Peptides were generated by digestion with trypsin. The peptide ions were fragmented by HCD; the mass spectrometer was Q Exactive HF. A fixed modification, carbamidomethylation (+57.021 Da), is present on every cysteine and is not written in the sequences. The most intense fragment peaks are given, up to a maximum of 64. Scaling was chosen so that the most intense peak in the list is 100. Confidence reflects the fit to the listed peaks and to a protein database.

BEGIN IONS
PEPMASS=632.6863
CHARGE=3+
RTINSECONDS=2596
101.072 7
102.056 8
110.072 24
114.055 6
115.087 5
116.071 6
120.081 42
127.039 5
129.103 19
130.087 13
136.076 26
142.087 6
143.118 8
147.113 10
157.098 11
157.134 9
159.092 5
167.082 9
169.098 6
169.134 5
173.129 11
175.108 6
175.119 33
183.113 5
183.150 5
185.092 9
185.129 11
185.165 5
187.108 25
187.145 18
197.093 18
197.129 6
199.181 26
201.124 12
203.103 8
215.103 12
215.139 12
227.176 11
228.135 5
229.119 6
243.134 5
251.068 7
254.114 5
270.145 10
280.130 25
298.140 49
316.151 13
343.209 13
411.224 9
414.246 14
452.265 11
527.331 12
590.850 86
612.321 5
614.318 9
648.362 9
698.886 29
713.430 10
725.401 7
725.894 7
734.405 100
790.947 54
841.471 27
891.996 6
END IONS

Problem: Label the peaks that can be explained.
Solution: 175.12 [y1], 612.32 [y5], 725.40 [y6], 590.85 [y10++], 648.36 [y11++], 698.89 [y12++], 734.41 [y13++], 790.95 [y14++], 841.47 [y15++], 892.00 [y16++], 114.06 [b1], 215.10 [b2], 316.15 [b3], 725.89 [y13-NH3++], 197.09 [b2-H2O], 298.14 [b3-H2O], 411.22 [b4-H2O], 187.11 [a2], 157.13 [int(LA-CO)], 173.13 [int(LS-CO)], 175.11 [int(TT-CO)], 183.11 [int(LS-H2O)], 185.09 [int(TT-H2O)], 185.13 [int(LA)], 187.15 [int(TL-CO)], 197.13 [int(TL-H2O)], 201.12 [int(LS)], 203.10 [int(TT)], 215.14 [int(TL)], 101.07 [Imm-Q], 110.07 [Imm-H]

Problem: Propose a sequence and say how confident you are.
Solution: {"(ac)-ATTLATDVRLSIAHQTR": 0.99}

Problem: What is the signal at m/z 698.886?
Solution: The peak at m/z 698.886 is assigned to y12++, which represents the last 12 residues (TDVRLSIAHQTR), charge 2+.

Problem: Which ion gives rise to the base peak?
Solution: That peak, m/z 734.405, is y13++: the last 13 residues (ATDVRLSIAHQTR), charge 2+.

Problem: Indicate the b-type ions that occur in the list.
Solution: b1, b2 and b3.

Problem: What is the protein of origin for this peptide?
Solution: Serpin-Z1A (WZCI, Q41593, Triticum aestivum), residues 2 to 18 (other genes whose proteins hold it: 11).